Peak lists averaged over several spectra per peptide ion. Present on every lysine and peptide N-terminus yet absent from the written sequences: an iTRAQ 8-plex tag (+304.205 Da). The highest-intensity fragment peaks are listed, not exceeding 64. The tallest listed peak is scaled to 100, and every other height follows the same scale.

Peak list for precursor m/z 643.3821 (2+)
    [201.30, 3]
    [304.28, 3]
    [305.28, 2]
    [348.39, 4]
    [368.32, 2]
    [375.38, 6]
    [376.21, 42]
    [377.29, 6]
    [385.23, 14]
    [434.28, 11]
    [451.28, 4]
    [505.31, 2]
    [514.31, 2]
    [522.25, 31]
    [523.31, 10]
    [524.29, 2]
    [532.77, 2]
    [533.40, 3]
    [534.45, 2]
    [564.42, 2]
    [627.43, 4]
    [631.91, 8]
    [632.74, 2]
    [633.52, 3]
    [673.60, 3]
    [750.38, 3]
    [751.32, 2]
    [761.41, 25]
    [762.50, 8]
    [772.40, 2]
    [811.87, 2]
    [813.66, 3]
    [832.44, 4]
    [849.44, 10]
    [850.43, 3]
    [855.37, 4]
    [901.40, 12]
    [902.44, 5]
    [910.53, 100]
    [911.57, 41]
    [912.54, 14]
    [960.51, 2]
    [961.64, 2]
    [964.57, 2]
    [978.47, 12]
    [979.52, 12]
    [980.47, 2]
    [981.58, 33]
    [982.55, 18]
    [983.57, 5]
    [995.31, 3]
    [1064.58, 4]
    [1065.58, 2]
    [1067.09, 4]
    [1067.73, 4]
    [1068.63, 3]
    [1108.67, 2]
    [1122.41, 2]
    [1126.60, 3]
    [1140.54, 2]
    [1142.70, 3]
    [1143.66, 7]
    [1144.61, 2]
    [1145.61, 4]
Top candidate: APWLEPLR, very strong, 98%
Calculated monoisotopic mass: 1284.7497 Da
Backbone bonds with an ion: 4 of 7
Protein: Photosystem II CP43 reaction center protein (psbC, P56778)
Protein positions: 363-370
Protein's organism: Arabidopsis thaliana
Order not shown by the fragments: P2-W3, P6-R8
What each peak is: 348.39 a1, 376.21 b1, 377.29 b1 isotope, 385.23 y3, 514.31 y4, 627.43 y5, 772.40 b4, 901.40 b5, 902.44 b5 isotope, 910.53 y7, 911.57 y7 isotope

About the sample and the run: The sample originates from Arabidopsis thaliana. Peptides were fragmented with CID. Fragment m/z values are accurate only to about 0.5.